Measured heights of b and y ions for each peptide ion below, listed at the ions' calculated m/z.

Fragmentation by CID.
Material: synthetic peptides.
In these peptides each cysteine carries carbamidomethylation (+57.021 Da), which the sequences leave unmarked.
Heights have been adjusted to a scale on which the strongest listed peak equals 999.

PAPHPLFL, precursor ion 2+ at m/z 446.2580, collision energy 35
132.102   30 "y1"
169.097   160 "b2"
279.170   629 "y2"
307.176   150 "b6^2"
313.687   10 "y5^2"
362.213   20 "y6^2"
380.711   729 "b7^2"
392.254   20 "y3"
403.209   949 "b4"
489.307   999 "y4"
500.262   20 "b5"
613.346   729 "b6"
723.419   589 "y6"
760.414   170 "b7"
794.456   30 "y7"

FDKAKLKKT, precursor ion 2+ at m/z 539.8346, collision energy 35
248.160   80 "y2"
263.103   10 "b2"
376.255   30 "y3"
391.198   40 "b3"
408.787   350 "y7^2"
416.258   40 "b7^2"
462.235   140 "b4"
466.300   100 "y8^2"
480.305   999 "b8^2"
489.340   180 "y4"
590.330   50 "b5"
617.434   50 "y5"
688.472   120 "y6"
703.414   80 "b6"
816.567   40 "y7"
831.509   220 "b7"
959.604   20 "b8"

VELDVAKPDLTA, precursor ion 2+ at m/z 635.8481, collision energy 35
191.103   100 "y2"
229.118   30 "b2"
304.187   20 "y3"
342.202   70 "b3"
358.203   50 "y7^2"
378.219   10 "b7^2"
419.214   20 "y4"
426.745   10 "b8^2"
457.229   50 "b4"
465.251   10 "y9^2"
484.258   30 "b9^2"
516.266   579 "y5"
521.793   40 "y10^2"
540.800   100 "b10^2"
556.298   460 "b5"
586.314   130 "y11^2"
591.324   689 "b11^2"
627.335   999 "b6"
644.361   410 "y6"
715.398   509 "y7"
755.430   450 "b7"
814.467   20 "y8"
852.483   20 "b8"
967.509   50 "b9"
1080.594   719 "b10"
1171.620   10 "y11"
1181.641   20 "b11"

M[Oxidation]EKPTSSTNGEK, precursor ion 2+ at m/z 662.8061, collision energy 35
276.155   10 "y2"
277.085   120 "b2"
333.177   30 "y3"
405.180   50 "b3"
447.220   20 "y4"
524.767   220 "y10^2"
548.267   30 "y5"
589.288   30 "y11^2"
603.281   20 "b5"
635.299   30 "y6"
690.313   20 "b6"
722.332   40 "y7"
777.345   10 "b7"
823.379   50 "y8"
920.432   999 "y9"
992.435   10 "b9"
1048.527   60 "y10"
1049.457   50 "b10"
1178.499   40 "b11"

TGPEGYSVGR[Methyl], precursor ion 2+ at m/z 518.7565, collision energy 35
159.076   10 "b2"
189.135   100 "y1"
246.156   80 "y2"
256.129   20 "b3"
326.674   10 "y6^2"
345.224   60 "y3"
385.172   80 "b4"
391.196   40 "y7^2"
432.257   170 "y4"
439.722   999 "y8^2"
442.193   20 "b5"
468.233   90 "y9^2"
595.320   80 "y5"
605.257   60 "b6"
652.341   190 "y6"
692.289   20 "b7"
781.384   30 "y7"
791.357   50 "b8"
848.378   20 "b9"
878.437   30 "y8"

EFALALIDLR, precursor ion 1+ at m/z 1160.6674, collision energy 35
403.230   30 "y3"
461.239   40 "b4"
516.314   90 "y4"
532.277   100 "b5"
629.398   50 "y5"
645.361   240 "b6"
700.435   80 "y6"
758.445   100 "b7"
813.519   100 "y7"
873.472   90 "b8"
884.556   120 "y8"
986.556   60 "b9"
1031.625   999 "y9"

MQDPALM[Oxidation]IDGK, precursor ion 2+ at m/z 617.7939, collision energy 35
204.134   30 "y2"
260.106   260 "b2"
319.161   50 "y3"
346.686   20 "y6^2"
375.133   420 "b3"
430.731   20 "y8^2"
432.245   80 "y4"
472.186   10 "b4"
488.244   50 "y9^2"
543.223   90 "b5"
552.274   90 "y10^2"
579.281   120 "y5"
656.307   90 "b6"
692.365   70 "y6"
763.402   30 "y7"
803.343   70 "b7"
860.455   959 "y8"
916.427   60 "b8"
975.482   999 "y9"
1031.454   100 "b9"
1088.475   20 "b10"
1103.540   40 "y10"

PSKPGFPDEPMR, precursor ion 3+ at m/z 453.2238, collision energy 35
157.097   20 "b3^2"
175.119   70 "y1"
185.092   60 "b2"
202.110   30 "y3^2"
306.159   30 "y2"
307.668   200 "b6^2"
313.187   120 "b3"
324.145   20 "y5^2"
356.195   60 "b7^2"
372.671   999 "y6^2"
403.212   470 "y3"
410.240   30 "b4"
413.708   320 "b8^2"
446.205   60 "y7^2"
467.261   10 "b5"
474.716   10 "y8^2"
478.230   130 "b9^2"
523.242   230 "y9^2"
526.756   40 "b10^2"
532.255   320 "y4"
587.290   240 "y10^2"
592.276   20 "b11^2"
614.330   370 "b6"
630.806   460 "y11^2"
647.282   280 "y5"
711.382   10 "b7"
744.334   340 "y6"
826.409   10 "b8"
948.424   10 "y8"
955.452   10 "b9"
1045.477   60 "y9"